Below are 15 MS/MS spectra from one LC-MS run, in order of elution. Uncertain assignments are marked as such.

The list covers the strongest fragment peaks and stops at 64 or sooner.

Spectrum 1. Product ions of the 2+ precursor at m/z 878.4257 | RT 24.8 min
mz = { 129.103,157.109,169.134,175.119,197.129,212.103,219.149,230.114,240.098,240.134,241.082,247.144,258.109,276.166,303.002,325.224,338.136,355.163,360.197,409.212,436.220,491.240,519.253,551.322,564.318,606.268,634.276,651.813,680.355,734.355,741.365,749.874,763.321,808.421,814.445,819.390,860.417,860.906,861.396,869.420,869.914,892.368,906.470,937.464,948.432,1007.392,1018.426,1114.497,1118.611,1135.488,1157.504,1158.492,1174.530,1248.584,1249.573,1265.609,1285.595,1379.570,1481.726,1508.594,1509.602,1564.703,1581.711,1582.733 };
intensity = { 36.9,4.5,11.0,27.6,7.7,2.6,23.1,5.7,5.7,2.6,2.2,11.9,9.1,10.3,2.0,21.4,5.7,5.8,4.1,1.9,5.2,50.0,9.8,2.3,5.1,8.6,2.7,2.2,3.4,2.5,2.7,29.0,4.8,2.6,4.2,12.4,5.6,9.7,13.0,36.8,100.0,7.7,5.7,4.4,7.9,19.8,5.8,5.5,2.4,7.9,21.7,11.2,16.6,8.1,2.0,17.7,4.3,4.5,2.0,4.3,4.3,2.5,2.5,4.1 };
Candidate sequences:
1. QEPVKPEEGRDMANR (0.99)
Marked peaks:
precursor-NH3^2	869.914
y4	491.240
precursor-H2O^2	869.420
y13^2	749.874
y1	175.119
y10-NH3	1157.504
internal PVK	325.224
b11	1265.609
y10	1174.530
y7	819.390
internal PV-CO	169.134
b2	258.109
y5	606.268
b11-NH3	1248.584
y8	948.432
internal PV	197.129
b3	355.163
b2-H2O	240.098
b3-NH3	338.136
a2	230.114
b4-H2O	436.220
b5-H2O	564.318
y1-H2O	157.109
b8	937.464
y11-NH3	1285.595
y3	360.197
y13-NH3^2	741.365
b7	808.421
b13^2	734.355
b14-NH3	1564.703
internal PVKPE	551.322
b2-NH3	241.082
y11^2	651.813
y13-NH3	1481.726

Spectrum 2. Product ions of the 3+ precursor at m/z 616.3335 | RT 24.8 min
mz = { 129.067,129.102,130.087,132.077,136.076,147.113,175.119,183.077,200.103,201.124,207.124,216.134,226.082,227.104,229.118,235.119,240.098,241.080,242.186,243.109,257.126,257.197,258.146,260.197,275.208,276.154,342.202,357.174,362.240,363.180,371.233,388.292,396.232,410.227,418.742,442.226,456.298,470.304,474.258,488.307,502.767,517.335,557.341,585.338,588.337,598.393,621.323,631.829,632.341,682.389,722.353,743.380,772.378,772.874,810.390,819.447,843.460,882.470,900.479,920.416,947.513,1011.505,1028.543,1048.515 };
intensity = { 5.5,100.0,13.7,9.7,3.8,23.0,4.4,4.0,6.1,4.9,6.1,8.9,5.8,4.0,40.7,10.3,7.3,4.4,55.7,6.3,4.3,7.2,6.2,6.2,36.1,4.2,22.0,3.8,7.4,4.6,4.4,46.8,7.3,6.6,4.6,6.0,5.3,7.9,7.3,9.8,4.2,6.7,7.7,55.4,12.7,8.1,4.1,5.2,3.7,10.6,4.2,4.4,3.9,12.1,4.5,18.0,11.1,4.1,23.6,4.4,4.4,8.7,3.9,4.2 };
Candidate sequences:
1. RVSLEPHQGPGTPESKK (0.99)
Marked peaks:
y1-H2O	129.102
b5	585.338
y2	275.208
y9	900.479
y1	147.113
b7	819.447
y1-NH3	130.087
y5	588.337
y8	843.460
b6	682.389
y10-NH3	1011.505
a5	557.341
y3	362.240
b8^2	474.258
y2-H2O	257.197
b7^2	410.227
y9-NH3^2	442.226
b4	456.298
y12^2	631.829
internal PHQ	363.180
b14^2	743.380
b8	947.513
b9^2	502.767
b12-H2O^2	621.323
y9-H2O	882.470
y10	1028.543

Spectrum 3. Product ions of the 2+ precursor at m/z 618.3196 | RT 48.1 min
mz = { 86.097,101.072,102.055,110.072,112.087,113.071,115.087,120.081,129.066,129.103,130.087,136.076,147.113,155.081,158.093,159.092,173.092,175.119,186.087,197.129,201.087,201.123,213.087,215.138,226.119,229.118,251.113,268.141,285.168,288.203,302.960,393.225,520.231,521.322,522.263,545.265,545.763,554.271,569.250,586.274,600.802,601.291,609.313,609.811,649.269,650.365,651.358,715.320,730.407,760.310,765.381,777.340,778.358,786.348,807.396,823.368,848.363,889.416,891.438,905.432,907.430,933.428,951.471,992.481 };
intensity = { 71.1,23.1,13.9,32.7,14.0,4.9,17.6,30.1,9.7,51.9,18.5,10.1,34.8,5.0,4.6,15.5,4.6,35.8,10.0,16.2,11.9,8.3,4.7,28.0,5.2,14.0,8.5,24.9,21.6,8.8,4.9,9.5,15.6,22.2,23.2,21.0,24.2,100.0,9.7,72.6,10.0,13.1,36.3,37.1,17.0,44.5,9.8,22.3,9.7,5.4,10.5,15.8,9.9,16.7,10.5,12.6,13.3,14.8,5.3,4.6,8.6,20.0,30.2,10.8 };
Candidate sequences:
1. QRWDEAFRK (0.99)
Marked peaks:
b4	586.274
y1-H2O	129.103
y5	650.365
precursor-NH3^2	609.811
precursor-H2O^2	609.313
y1	147.113
y7	951.471
Imm-F	120.081
b2-NH3	268.141
b8^2+i	545.763
a1	101.072
b5	715.320
y4	521.322
b2	285.168
b8^2	545.265
b7	933.428
y1-NH3	130.087
b6	786.348
Imm-W	159.092
Imm-R-NH3	112.087
Imm-E	102.055
internal EA	201.087
y6	765.381
b4-NH3	569.250
internal EA-CO	173.092
a7	905.432

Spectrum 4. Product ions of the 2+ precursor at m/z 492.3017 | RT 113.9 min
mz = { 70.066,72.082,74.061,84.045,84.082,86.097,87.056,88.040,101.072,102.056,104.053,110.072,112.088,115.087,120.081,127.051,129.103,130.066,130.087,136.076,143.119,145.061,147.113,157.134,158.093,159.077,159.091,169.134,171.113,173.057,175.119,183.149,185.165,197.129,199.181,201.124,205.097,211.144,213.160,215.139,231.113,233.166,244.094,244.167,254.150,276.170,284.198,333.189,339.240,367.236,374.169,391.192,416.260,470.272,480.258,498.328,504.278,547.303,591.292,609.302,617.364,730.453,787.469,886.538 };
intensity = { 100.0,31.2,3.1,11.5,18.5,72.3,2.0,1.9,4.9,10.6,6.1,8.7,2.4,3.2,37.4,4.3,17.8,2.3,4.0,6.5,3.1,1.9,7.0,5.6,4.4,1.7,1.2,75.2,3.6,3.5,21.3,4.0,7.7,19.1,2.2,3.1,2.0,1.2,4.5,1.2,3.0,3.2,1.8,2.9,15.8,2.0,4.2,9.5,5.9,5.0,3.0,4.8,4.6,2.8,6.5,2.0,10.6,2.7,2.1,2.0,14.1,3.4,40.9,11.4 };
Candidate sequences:
1. PVGLLLSER (0.90)
Marked peaks:
Imm-P	70.066
a2	169.134
Imm-L/I	86.097
y7	787.469
Imm-V	72.082
y1	175.119
b2	197.129
b3	254.150
y5	617.364
Imm-E-H2O	84.045
y8	886.538
Imm-E	102.056
y4	504.278
a4	339.240
b4	367.236
y3	391.192
y1-NH3	158.093
internal GLL	284.198
internal GL	171.113
y6	730.453
internal GL-CO	143.119
internal LS	201.124
y3-NH3	374.169
Imm-R-NH3	112.088

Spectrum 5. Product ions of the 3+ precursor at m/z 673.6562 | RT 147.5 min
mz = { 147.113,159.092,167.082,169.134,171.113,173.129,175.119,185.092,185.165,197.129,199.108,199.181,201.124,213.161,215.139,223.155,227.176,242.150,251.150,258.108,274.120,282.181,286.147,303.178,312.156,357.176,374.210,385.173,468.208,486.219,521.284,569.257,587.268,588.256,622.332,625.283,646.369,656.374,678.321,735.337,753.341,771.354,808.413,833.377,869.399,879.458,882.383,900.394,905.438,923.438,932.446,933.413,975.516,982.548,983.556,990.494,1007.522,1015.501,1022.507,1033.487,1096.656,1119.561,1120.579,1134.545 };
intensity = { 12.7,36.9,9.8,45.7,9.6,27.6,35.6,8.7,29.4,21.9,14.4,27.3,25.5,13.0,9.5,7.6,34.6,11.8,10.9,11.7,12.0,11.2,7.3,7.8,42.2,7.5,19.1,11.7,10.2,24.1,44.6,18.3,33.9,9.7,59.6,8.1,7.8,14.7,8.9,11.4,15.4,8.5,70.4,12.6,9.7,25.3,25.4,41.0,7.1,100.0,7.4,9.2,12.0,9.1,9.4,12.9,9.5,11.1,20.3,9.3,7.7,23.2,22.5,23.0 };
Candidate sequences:
1. TPSAETPSEPVDWTFAQR (0.99)
Marked peaks:
y7	923.438
y6	808.413
y5	622.332
internal PV-CO	169.134
y4	521.284
internal PVD	312.156
b9	900.394
Imm-W	159.092
y1	175.119
b6	587.268
b9-H2O	882.383
b5	486.219
y9	1119.561
internal PV	197.129
y8	1022.507
b6-H2O	569.257
b8-H2O	753.341
b2	199.108
internal PSAE	385.173
b5-H2O	468.208
internal PS-H2O	167.082
a2	171.113
internal PS	185.092
b8	771.354
internal PSEPVD	625.283
y2	303.178
b4	357.176

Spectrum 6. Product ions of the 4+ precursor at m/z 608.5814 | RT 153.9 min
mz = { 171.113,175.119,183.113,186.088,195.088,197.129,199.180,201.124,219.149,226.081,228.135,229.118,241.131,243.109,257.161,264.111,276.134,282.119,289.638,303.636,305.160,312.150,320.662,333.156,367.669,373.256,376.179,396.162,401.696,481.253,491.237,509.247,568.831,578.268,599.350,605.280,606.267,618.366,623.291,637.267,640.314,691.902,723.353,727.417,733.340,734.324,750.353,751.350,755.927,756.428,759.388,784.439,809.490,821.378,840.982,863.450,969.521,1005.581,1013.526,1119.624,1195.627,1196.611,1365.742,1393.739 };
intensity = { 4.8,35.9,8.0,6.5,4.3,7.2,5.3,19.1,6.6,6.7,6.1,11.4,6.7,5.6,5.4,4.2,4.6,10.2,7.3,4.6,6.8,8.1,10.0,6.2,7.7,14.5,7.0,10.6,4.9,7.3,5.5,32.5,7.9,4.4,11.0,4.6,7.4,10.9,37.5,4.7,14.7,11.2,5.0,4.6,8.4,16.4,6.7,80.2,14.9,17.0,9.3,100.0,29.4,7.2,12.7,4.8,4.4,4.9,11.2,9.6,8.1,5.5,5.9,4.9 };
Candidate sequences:
1. SGHGGLNQLGGAFVNGRPLPEVVR (0.99)
Marked peaks:
y15^2	784.439
b8	751.350
b7	623.291
y1	175.119
b6	509.247
y7	809.490
internal EV-CO	201.124
y14^2+i	756.428
b8-NH3	734.324
y14^2	755.927
y3	373.256
y16^2	840.982
internal EV	229.118
y12^2	691.902
y5	599.350
y11^2	618.366
b5	396.162
b3	282.119
y10-NH3	1119.624
b8-H2O	733.340
b7^2	312.150
y10^2	568.831
b8-NH3^2	367.669
b7-NH3	606.267
a6	481.253
b8^2	376.179
internal GGA	186.088
internal GGAF	333.156
internal LN	228.135
internal NQ	243.109
b6-H2O	491.237
y2-NH3	257.161
a8	723.353
y9-NH3	1005.581
internal GL	171.113
y13^2	727.417
internal GAF	276.134
b7-NH3^2	303.636
b7-H2O	605.280
internal GH	195.088
b3-H2O	264.111

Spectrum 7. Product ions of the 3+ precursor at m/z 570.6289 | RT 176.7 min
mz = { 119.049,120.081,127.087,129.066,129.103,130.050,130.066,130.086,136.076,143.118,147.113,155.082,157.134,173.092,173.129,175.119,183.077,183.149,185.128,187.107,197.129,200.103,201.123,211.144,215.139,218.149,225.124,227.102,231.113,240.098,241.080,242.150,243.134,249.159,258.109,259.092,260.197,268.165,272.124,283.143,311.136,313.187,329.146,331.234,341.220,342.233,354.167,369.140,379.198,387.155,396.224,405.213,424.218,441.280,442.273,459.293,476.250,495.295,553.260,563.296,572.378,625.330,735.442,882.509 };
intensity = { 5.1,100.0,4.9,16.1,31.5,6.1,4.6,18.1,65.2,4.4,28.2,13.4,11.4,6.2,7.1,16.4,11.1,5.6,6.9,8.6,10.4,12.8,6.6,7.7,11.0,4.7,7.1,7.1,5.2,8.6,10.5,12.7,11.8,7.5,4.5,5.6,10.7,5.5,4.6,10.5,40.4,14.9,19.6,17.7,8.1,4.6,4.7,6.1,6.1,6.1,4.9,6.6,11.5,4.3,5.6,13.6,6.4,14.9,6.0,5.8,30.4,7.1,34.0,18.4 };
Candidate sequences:
1. EAQLEEQFYLQALK (0.99)
Marked peaks:
Imm-F	120.081
Imm-Y	136.076
b3-H2O	311.136
y6	735.442
y1-H2O	129.103
y5	572.378
y1	147.113
b3	329.146
y7	882.509
y1-NH3	130.086
y3	331.234
internal AQL	313.187
y4	459.293
internal AQ	200.103
internal QL	242.150
internal LE	243.134
b4-H2O	424.218
internal AL-CO	157.134
b2-H2O	183.077
internal LE-CO	215.139
y2	260.197
internal EE-H2O	241.080
internal EQ-H2O	240.098
internal LE-H2O	225.124
internal AL	185.128
internal YLQ	405.213
internal YLQA	476.250
a2	173.092
internal EEQ-H2O	369.140
internal EEQ	387.155
b5-H2O	553.260
internal EE	259.092
internal EQ	258.109
y4-H2O	441.280

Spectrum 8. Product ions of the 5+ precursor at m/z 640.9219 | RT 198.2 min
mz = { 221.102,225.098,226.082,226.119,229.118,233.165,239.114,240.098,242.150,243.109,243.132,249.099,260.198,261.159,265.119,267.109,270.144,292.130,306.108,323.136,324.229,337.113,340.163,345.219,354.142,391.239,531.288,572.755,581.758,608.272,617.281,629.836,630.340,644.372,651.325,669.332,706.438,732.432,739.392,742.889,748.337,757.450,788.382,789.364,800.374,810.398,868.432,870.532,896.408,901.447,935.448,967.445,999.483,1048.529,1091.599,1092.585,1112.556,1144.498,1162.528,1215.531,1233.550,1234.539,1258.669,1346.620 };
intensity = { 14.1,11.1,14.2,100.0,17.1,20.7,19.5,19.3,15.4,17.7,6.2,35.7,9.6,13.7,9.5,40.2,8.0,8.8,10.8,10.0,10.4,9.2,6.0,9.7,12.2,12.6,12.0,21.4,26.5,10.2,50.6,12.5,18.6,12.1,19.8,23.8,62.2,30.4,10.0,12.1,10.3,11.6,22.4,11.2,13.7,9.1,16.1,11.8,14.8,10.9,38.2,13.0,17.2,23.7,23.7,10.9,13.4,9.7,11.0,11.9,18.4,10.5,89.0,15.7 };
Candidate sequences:
1. EHSSLGHADLDALQQNPQPLIFHMEMLK as its M+1 isotope (0.80)
2. EHSSLGHADLDALQQNPQ(+0.98)PLIFHMEMLK (0.05)
Marked peaks (best match):
internal PQ	226.119
y10	1258.669
b12^2	617.281
b2	267.109
y7	935.448
b2-H2O	249.099
b11^2	581.758
y8	1048.529
y6	788.382
b11-H2O^2	572.755
internal IF-CO	233.165
y5	651.325
a2	239.114
y10^2+i	630.340
b12	1233.550
internal QN	243.109
internal DL	229.118
b13	1346.620
internal LQ	242.150
internal IF	261.159
y3	391.239
y10^2	629.836
b3	354.142
b12-H2O	1215.531
internal HS	225.098
b11	1162.528
internal PLI	324.229
b7	748.337
b12-H2O^2	608.272
internal PLIFHM	739.392
b11-H2O	1144.498
y2	260.198
internal QNP	340.163

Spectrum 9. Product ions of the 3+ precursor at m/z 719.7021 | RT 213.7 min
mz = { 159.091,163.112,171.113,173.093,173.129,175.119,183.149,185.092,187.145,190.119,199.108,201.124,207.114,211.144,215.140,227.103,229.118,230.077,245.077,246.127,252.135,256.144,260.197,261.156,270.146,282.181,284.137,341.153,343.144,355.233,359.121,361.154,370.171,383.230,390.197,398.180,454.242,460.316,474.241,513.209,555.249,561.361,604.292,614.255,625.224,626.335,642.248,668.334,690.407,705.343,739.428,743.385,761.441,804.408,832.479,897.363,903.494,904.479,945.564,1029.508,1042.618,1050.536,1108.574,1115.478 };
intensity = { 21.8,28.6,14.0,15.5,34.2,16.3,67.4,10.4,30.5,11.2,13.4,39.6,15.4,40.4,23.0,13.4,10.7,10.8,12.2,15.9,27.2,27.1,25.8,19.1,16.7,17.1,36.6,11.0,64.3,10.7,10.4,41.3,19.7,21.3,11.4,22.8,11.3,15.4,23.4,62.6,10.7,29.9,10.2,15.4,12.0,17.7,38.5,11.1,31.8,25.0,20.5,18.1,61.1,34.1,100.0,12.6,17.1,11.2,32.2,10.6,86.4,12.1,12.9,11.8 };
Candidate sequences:
1. VTC(+57.02)LPWNDEPLAAETSLLK (0.99)
Marked peaks:
y8	832.479
y10	1042.618
internal LP-CO	183.149
b3-H2O	343.144
internal PWND	513.209
y7	761.441
b3	361.154
internal LP	211.144
b2	201.124
internal PWNDE	642.248
internal PW	284.137
a2	173.129
y9	945.564
y6	690.407
y3^2	187.145
y5	561.361
internal PW-CO	256.144
y2	260.197
b4	474.241
internal PWN	398.180
Imm-W	159.091
internal PLA	282.181
y4	460.316
internal EP-CO	199.108
internal EP	227.103
internal DE	245.077
b9	1115.478
internal ND	230.077
y18^2	1029.508
internal NDE	359.121

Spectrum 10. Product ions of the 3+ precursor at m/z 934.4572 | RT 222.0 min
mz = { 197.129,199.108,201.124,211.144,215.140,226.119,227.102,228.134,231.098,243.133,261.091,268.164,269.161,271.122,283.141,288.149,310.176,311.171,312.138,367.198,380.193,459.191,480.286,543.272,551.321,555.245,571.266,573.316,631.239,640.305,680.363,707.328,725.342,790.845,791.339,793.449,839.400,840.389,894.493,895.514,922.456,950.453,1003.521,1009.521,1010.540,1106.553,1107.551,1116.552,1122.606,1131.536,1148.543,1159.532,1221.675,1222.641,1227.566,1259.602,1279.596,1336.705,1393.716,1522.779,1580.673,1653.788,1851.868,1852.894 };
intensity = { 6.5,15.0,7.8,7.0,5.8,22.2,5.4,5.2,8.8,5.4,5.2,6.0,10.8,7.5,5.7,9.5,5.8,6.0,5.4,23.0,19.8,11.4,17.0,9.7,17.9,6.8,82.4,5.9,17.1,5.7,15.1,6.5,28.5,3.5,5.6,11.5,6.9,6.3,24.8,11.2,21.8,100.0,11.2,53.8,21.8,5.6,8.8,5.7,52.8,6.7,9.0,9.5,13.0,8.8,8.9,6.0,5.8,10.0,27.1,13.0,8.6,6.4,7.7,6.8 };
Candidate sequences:
1. MRGPEPGPQPTMEGDVLDTLEALGYK (0.99)
Marked peaks:
b9	950.453
b5	571.266
y9	1009.521
y10	1122.606
b7	725.342
y13	1393.716
y8	894.493
y3	367.198
internal PQ	226.119
a9	922.456
internal PGPQ	380.193
y5	551.321
internal PTMEGD	631.239
y4	480.286
y6	680.363
internal PT	199.108
y14	1522.779
y11	1221.675
y7	793.449
internal PTME	459.191
y12	1336.705
a5	543.272
b2	288.149
b11	1148.543
y21-NH3^2	1107.551
b15	1580.673
b2-NH3	271.122
b11-NH3	1131.536
b7-H2O	707.328
internal TL-H2O	197.129
y15	1653.788
b16^2	840.389
b12	1279.596
y2	310.176
internal TL	215.140
internal GPQ	283.141
b12^2	640.305
internal PE	227.102
internal LE	243.133
internal ME	261.091
b15^2	790.845

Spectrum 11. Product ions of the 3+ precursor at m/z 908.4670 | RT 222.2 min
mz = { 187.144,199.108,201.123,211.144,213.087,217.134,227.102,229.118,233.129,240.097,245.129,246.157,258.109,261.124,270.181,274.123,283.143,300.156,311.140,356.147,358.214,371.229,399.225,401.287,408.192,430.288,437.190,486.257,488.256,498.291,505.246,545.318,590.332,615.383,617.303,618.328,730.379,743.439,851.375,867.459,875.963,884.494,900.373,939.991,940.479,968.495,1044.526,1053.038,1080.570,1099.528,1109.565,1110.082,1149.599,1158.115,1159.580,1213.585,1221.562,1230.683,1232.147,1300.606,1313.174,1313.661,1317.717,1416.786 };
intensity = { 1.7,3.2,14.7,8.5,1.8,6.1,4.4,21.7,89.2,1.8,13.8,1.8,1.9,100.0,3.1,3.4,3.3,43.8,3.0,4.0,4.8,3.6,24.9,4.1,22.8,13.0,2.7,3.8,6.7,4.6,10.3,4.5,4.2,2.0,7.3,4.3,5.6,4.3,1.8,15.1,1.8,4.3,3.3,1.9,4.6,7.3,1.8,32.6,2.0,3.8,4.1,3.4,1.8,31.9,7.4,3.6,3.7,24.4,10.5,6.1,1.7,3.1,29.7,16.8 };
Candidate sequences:
1. PYFPIPEEYTFIQNVPLEDRVR as its M+1 isotope (0.85)
Marked peaks:
b2	261.124
a2	233.129
y17^2	1053.038
y19^2	1158.115
b3	408.192
y7-NH3	867.459
internal FP	245.129
y3	430.288
b4	505.246
internal PI	211.144
internal FP-CO	217.134
internal FPI	358.214
y4	545.318
internal PE	227.102
b5	618.328
y7	884.494
a5	590.332
internal PEE	356.147
internal YF-CO	283.143
internal PE-CO	199.108
internal YF	311.140
y9-NH3	1080.570
y15^2	939.991
y19-NH3^2	1149.599
y17-NH3^2	1044.526
y21^2	1313.174

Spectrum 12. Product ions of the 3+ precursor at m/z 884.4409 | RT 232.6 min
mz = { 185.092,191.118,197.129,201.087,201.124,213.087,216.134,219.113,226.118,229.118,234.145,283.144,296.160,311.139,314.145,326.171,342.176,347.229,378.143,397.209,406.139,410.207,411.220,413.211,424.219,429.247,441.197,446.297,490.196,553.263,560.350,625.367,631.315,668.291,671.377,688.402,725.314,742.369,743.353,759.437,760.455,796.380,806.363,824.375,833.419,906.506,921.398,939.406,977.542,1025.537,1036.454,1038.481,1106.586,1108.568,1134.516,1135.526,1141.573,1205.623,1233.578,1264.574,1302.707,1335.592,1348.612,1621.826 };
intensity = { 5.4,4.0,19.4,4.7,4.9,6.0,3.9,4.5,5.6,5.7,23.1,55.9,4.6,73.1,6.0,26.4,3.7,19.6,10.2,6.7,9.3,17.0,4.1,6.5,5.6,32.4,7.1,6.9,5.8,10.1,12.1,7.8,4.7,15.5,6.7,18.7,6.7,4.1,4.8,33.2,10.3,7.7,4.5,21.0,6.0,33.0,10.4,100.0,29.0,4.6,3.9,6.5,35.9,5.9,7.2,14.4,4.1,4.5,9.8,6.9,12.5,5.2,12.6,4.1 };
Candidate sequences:
1. FYVPPTQEDGVDPVEAFAQNVLSK as its M+1 isotope (0.90)
Marked peaks:
b2	311.139
a2	283.144
y10	1106.586
y7	759.437
y8	906.506
y9	977.542
internal PVE	326.171
y2	234.145
y3	347.229
internal VP	197.129
y6	688.402
b3	410.207
internal PPTQED	668.291
b10+i	1135.526
b12	1348.612
y12	1302.707
internal PPTQE	553.263
b11	1233.578
b10	1134.516
internal DPVE	441.197
y4	446.297
internal PVEA	397.209
y6-NH3	671.377
b7	833.419
internal AQN	314.145
internal DP	213.087
internal VE	229.118
internal PPTQ	424.219
internal DP-CO	185.092
internal LS	201.124
internal EA	201.087
internal PPT	296.160
internal AF	219.113
internal AF-CO	191.118
y2-H2O	216.134
internal QNV	342.176

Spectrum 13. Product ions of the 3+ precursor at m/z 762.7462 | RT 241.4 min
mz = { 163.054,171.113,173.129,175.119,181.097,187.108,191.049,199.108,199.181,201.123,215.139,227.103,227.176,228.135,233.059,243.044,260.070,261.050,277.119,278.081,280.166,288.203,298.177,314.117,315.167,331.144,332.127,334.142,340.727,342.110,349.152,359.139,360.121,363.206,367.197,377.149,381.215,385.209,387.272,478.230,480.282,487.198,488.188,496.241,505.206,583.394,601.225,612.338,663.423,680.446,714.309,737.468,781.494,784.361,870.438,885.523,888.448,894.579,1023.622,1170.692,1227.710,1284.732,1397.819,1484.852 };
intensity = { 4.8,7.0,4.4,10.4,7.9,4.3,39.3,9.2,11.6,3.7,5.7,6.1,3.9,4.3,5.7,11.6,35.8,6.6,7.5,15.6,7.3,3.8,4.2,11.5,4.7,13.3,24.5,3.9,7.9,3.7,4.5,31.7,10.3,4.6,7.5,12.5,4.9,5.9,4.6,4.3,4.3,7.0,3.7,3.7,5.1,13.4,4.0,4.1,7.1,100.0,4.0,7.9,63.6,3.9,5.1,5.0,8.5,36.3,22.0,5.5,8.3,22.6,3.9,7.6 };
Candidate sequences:
1. (+43.01)-M(+15.99)SVQPTVSLGGFEITPPVVLR (0.99)
Marked peaks:
y6	680.446
y7	781.494
b1	191.049
y8	894.579
b2-H2O	260.070
b3-H2O	359.139
y12	1284.732
y9	1023.622
b2	278.081
y5	583.394
b3	377.149
y1	175.119
internal PT	199.108
y11	1227.710
internal PT-H2O	181.097
y6^2	340.727
y14	1484.852
internal FE	277.119
internal PTV-H2O	280.166
y6-NH3	663.423
b4-H2O	487.198
internal LG	171.113
internal PTVS	385.209
internal IT	215.139
y10	1170.692
b4	505.206
a1	163.054
internal SVQ	315.167
y3	387.272
a3	349.152
internal TV-CO	173.129
internal VQ	228.135
internal SV	187.108
internal PTV	298.177
internal GFE	334.142
b7-H2O	784.361
y13	1397.819
y2	288.203
internal TV	201.123

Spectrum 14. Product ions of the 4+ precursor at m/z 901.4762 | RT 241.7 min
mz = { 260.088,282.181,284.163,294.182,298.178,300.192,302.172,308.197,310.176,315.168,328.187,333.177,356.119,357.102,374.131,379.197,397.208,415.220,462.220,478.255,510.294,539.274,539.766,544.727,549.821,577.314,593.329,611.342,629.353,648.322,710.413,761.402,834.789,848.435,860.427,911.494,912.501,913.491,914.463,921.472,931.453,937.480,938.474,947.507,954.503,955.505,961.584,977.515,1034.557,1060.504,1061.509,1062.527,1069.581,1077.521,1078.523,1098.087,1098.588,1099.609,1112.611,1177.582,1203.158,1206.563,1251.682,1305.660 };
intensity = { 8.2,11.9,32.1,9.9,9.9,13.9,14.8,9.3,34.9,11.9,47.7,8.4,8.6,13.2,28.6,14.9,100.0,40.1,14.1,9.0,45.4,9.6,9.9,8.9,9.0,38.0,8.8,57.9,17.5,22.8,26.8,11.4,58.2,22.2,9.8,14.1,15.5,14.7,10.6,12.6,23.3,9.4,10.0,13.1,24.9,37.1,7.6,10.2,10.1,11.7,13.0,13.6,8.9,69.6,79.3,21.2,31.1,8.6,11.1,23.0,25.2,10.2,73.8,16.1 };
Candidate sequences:
1. (+42.01)-ATLSLTVNSGDPPLGALLAVEHVKDDVSISVEEGK (0.99)
Marked peaks:
b4-H2O	397.208
y24^2	1251.682
y24^3	834.789
b6-H2O	611.342
b3	328.187
b5-H2O	510.294
b4	415.220
b3-H2O	310.176
internal TLS-H2O	284.163
y21^2+i	1098.588
internal NSGD	374.131
b7-H2O	710.413
y23^2	1203.158
y6	648.322
y8	848.435
y21^2	1098.087
b6	629.353
y12	1305.660
b9-H2O+i	912.501
internal TLS	302.172
y4	462.220
b9-H2O	911.494
a3	300.192
y10	1062.527
y9	947.507
y3-H2O	315.168
y7	761.402
y18^2	977.515
internal PPL	308.197
y20^2	1069.581
y3	333.177
internal SGD	260.088

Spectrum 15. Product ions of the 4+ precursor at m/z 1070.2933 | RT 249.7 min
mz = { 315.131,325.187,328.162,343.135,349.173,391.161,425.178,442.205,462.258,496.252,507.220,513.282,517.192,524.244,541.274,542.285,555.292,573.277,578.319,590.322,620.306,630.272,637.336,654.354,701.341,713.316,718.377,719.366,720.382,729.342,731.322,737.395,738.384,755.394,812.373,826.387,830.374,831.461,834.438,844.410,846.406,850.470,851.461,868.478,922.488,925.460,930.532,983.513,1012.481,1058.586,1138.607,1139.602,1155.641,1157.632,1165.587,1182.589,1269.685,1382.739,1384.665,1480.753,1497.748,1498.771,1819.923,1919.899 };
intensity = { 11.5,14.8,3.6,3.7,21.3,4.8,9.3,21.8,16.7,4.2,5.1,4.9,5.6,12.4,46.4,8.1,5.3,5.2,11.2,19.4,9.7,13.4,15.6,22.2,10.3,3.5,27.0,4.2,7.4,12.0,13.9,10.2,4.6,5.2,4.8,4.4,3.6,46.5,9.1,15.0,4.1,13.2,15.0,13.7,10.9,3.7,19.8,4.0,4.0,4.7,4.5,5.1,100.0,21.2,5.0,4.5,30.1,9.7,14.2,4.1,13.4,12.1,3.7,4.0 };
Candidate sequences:
1. VNNNVLTIDQASDLVTTVFNEATSSFDLNPQVLQQLDSK (0.99)
Marked peaks:
y10	1155.641
y7	831.461
b5	541.274
y11	1269.685
y6	718.377
b6	654.354
b4	442.205
y3	349.173
y8	930.532
y5	590.322
y4	462.258
b6-NH3	637.336
b8-NH3	851.461
internal LNP	325.187
b13	1384.665
b8	868.478
b14	1497.748
b8-H2O	850.470
b5-NH3	524.244
internal DQA	315.131
y10^2	578.319
y6-NH3	701.341
b7-H2O	737.395
y12	1382.739
b4-NH3	425.178
b7	755.394
y5-NH3	573.277
y10-NH3+i	1139.602
b11-NH3	1165.587
a5	513.282
internal FNE	391.161
y9	1058.586
b7-NH3	738.384
y10-NH3	1138.607
b11	1182.589
b14-NH3	1480.753
b9	983.513
internal NNN	343.135
b3	328.162

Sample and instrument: This sample is of Homo sapiens origin. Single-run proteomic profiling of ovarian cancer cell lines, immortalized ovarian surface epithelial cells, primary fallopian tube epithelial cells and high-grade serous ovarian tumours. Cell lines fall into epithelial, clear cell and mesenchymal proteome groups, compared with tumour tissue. The protease used was trypsin. Fragmentation by HCD.